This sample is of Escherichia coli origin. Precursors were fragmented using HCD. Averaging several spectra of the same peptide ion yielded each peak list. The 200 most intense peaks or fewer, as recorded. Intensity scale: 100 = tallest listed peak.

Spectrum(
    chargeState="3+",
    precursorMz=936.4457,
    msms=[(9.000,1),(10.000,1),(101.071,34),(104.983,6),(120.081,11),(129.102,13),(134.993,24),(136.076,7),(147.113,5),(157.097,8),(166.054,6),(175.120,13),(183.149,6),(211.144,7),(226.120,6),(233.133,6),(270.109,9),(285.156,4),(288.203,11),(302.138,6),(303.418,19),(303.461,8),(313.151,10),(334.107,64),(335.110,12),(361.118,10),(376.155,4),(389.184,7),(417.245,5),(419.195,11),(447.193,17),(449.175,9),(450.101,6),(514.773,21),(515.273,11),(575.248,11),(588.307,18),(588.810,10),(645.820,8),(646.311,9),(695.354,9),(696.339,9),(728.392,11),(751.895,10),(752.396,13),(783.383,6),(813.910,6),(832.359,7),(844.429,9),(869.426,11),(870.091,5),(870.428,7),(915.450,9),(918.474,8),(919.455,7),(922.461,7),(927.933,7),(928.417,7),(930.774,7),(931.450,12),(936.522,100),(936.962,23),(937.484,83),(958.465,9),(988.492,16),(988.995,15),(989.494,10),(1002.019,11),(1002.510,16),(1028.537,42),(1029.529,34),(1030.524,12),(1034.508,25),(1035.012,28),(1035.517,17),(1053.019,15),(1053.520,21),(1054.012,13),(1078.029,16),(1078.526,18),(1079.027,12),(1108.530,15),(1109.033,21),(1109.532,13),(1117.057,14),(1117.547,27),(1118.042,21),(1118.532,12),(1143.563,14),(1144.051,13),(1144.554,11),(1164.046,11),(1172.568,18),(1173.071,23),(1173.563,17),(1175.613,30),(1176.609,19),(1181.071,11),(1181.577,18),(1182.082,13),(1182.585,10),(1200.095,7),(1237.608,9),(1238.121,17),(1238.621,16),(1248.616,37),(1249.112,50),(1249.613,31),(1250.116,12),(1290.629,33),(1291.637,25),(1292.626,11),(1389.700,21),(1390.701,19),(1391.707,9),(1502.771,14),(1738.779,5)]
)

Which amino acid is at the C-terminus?
That is arginine (R).

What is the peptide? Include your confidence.
1. ADM(+15.99)LQQEC(+57.02)EALLVDFPEQEKELR | very high

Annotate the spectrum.
y1 175.120
y2 288.203
y3 417.245
y8 1028.537
y8^2+ 514.773
y9 1175.613
y9^2+ 588.307
y10 1290.629
y10^2+ 645.820
y11 1389.700
y11^2+ 695.354
y12 1502.771
y12^2+ 751.895
y16^2+ 988.492
y17^2+ 1053.019
y19^2+ 1181.071
y20^2+ 1237.608
b3 334.107
b4 447.193
b5 575.248
b7 832.359
y18-17^2+ 1108.530
y19-17^2+ 1172.568
b3-64 270.109
a4 419.195
p-17^3+ 930.774
C(+57.02)EA internal 361.118
DM(+15.99)L internal 376.155
M(+15.99)LQ internal 389.184
Q immonium 101.071
F immonium 120.081
b3 M+1 335.110
y8^2+ M+1 515.273
y9^2+ M+1 588.810
y10^2+ M+1 646.311
y12^2+ M+1 752.396
y16^2+ M+1 988.995
y16^2+ M+2 989.494
y8 M+1 1029.529
y8 M+2 1030.524
y17^2+ M+1 1053.520
y17^2+ M+2 1054.012
y18-17^2+ M+1 1109.033
y18-17^2+ M+2 1109.532
y19-17^2+ M+1 1173.071
y19-17^2+ M+2 1173.563
y9 M+1 1176.609
y19^2+ M+1 1181.577
y19^2+ M+2 1182.082
y19^2+ M+3 1182.585
y20^2+ M+1 1238.121
y20^2+ M+2 1238.621
y10 M+1 1291.637
y10 M+2 1292.626
y11 M+1 1390.701
y11 M+2 1391.707

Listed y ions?
y1, y2, y3, y8, y9, y10, y11, y12, y16, y17, y19 and y20.

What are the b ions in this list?
b3, b4, b5 and b7.

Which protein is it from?
Lipoate-protein ligase A (lplA, P32099), residues 305 to 327.

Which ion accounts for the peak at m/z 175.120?
m/z 175.120 is due to y1, that is, the last residue (R), charge 1+.